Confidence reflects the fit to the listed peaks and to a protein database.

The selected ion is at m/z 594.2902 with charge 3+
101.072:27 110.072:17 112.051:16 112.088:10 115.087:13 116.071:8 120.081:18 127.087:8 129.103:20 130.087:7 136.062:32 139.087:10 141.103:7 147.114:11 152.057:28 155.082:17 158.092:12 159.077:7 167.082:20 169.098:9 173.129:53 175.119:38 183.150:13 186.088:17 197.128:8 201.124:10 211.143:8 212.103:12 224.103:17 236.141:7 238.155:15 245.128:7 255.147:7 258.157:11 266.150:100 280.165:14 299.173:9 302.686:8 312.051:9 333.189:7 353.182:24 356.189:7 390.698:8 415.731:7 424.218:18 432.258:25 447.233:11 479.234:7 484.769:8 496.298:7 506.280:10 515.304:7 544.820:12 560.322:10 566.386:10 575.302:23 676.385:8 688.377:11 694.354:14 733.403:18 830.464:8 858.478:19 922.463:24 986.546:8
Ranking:
  ILIT(+79.97)DDEAPGGIMVTR: highly likely
Modifications: phosphorylation on T4
Chemical formula: C73H126N19O28PS
Theoretical neutral mass: 1779.8478 Da
Precursor mass error: +0.5 ppm
Cleavages seen: 5 of 15
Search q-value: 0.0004
Protein match: Rhodopsin domain-containing protein (NCU02627, V5IP89)
Measured neutral mass: 1779.849 Da
Interpreted peaks:
101.072 27 unknown
110.072 17 unknown
112.051 16 unknown
112.088 10 imm R-NH3
115.087 13 unknown
116.071 8 unknown
120.081 18 unknown
127.087 8 unknown
129.103 20 unknown
130.087 7 unknown
136.062 32 unknown
139.087 10 unknown
141.103 7 unknown
147.114 11 unknown
152.057 28 unknown
155.082 17 unknown
158.092 12 y(1)-NH3
159.077 7 unknown
167.082 20 unknown
169.098 9 unknown
173.129 53 unknown
175.119 38 y(1)
183.150 13 unknown
186.088 17 unknown
197.128 8 unknown
201.124 10 unknown
211.143 8 unknown
212.103 12 unknown
224.103 17 unknown
236.141 7 unknown
238.155 15 unknown
245.128 7 y(4)-NH3^2
255.147 7 unknown
258.157 11 y(2)-H2O
266.150 100 unknown
280.165 14 unknown
299.173 9 unknown
302.686 8 unknown
312.051 9 unknown
333.189 7 unknown
353.182 24 unknown
356.189 7 unknown
390.698 8 unknown
415.731 7 y(8)^2
424.218 18 unknown
432.258 25 unknown
447.233 11 unknown
479.234 7 unknown
484.769 8 unknown
496.298 7 unknown
506.280 10 y(4)
515.304 7 unknown
544.820 12 unknown
560.322 10 unknown
566.386 10 unknown
575.302 23 unknown
676.385 8 y(6)
688.377 11 unknown
694.354 14 unknown
733.403 18 y(7)
830.464 8 y(8)
858.478 19 unknown
922.463 24 unknown
986.546 8 unknown

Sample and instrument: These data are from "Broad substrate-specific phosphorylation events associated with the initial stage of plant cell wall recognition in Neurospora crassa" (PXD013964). Species of origin: Neurospora crassa. Conditions of this sample: strain: FGSC 2489; genotype: wild type; medium: Vogel's salts, pre-grown on 2% sucrose; treatment: D-glucose; dose: 2 mM; time: 2 minute; extract: IMAC phosphopeptide enrichment. Protein cleavage by trypsin. Instrument of acquisition: Q Exactive.